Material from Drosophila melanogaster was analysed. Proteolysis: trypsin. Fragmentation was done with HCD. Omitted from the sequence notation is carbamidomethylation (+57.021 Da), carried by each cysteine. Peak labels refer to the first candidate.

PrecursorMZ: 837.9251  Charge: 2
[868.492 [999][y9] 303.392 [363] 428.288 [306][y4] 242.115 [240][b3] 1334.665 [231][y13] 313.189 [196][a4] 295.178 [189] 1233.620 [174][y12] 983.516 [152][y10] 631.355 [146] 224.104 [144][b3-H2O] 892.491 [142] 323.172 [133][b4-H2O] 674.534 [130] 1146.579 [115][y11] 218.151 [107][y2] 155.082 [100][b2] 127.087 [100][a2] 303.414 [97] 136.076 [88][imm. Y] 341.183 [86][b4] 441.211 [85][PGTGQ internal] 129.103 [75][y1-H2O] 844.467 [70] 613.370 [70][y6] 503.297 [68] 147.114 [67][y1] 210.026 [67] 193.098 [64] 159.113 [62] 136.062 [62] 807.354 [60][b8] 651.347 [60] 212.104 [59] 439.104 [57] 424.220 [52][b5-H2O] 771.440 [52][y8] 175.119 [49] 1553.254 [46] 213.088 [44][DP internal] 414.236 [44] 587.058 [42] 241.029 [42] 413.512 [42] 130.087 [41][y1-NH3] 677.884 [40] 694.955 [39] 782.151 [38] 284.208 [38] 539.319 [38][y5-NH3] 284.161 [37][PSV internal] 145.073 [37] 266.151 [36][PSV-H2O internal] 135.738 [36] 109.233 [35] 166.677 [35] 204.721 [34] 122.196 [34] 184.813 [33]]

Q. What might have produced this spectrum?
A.
  GPSVTSYDPGTGQPIAK (99%)

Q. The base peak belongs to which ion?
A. The signal at m/z 868.492 is annotated y9: the last 9 residues (PGTGQPIAK), charge 1+.

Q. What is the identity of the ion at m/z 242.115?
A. m/z 242.115 is due to b3, that is, the first 3 residues (GPS), charge 1+.

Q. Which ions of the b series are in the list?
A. b2, b3, b4 and b8.